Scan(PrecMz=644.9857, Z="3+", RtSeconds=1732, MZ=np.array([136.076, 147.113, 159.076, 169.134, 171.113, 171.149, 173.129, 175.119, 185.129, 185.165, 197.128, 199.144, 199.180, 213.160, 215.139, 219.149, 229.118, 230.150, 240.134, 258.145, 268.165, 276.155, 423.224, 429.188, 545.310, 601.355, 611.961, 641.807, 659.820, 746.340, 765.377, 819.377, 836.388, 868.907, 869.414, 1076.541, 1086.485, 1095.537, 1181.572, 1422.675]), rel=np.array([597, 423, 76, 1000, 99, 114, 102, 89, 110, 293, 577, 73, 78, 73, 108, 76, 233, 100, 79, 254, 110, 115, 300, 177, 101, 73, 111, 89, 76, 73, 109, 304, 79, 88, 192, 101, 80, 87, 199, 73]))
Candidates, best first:
* VPVFN(deam)GHSESINVEFEK | good
Molecular formula: C87H129N21O29
Calculated monoisotopic mass: 1931.9265 Da
Precursor mass error: +4.5 ppm
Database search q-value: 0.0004
Protein match: Aspartate-semialdehyde dehydrogenase (asd, A3DE16)
Protein positions: 231-247
Species: Acetivibrio thermocellus
Neutral mass: 1931.935 Da
Annotated peaks: {"y1": 147.113, "a2": 169.134, "b2": 197.128, "int(VE)": 229.118, "y2-18": 258.145, "y2": 276.155, "y3": 423.224, "y16^3": 611.961, "b12^2": 641.807, "y11^2": 659.820, "y6": 765.377, "y14^2": 819.377, "y15^2": 868.907, "y10": 1181.572}

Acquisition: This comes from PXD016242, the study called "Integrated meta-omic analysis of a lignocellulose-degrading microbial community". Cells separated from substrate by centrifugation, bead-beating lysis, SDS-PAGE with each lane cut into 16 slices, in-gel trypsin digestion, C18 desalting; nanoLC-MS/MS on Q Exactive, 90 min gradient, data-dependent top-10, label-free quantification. Proteolysis was carried out with trypsin. Note that the data were acquired on Q Exactive with HCD fragmentation.